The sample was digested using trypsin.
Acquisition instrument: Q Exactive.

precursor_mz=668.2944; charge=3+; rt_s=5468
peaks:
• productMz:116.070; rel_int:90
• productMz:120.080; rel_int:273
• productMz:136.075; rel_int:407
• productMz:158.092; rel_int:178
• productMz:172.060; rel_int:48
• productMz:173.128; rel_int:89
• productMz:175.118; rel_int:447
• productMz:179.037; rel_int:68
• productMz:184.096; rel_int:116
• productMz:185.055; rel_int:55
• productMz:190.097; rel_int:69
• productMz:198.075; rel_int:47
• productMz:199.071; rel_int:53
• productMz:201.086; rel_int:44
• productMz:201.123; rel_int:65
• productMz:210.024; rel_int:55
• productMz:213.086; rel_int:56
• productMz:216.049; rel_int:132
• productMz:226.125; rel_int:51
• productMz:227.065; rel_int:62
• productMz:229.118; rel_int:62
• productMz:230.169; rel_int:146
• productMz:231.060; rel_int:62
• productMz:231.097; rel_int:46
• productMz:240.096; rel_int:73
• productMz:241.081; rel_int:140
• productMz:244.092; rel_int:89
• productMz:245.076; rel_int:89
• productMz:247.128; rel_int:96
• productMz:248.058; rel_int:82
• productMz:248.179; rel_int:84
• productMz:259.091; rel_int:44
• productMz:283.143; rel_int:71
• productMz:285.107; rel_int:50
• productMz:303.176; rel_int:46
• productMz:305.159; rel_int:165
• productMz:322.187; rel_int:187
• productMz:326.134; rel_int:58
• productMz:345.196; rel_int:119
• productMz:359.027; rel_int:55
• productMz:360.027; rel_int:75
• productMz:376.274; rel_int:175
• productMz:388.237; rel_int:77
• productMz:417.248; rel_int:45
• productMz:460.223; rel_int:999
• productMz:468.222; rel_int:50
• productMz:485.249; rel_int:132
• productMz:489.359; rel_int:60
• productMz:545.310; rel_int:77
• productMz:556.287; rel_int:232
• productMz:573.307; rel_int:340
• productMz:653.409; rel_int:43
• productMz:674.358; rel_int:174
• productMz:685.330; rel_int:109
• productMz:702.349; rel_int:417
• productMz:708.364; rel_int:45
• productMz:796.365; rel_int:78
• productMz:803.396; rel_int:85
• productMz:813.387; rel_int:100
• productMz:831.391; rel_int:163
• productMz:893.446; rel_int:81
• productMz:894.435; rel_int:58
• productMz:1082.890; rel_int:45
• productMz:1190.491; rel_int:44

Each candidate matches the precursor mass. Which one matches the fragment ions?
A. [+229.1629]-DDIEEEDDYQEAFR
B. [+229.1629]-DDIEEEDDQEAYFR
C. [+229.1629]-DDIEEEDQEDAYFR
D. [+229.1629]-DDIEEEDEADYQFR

B fits best.

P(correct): 0.99
Assignments: [(175.118, "y1"), (322.187, "y2"), (485.249, "y3"), (556.287, "y4"), (685.330, "y5"), (813.387, "y6"), (345.196, "b1"), (460.223, "b2"), (573.307, "b3"), (702.349, "b4"), (831.391, "b5"), (1190.491, "b8"), (158.092, "y1-NH3"), (305.159, "y2-NH3"), (468.222, "y3-NH3"), (796.365, "y6-NH3"), (545.310, "a3"), (674.358, "a4"), (803.396, "a5"), (201.086, "int EA"), (201.123, "int DI-CO"), (227.065, "int ED-H2O"), (229.118, "int DI"), (231.060, "int DD"), (231.097, "int EE-CO"), (241.081, "int EE-H2O"), (244.092, "int DQ"), (245.076, "int ED"), (259.091, "int EE"), (120.080, "immonium F"), (136.075, "immonium Y"), (230.169, "cleaved tag")]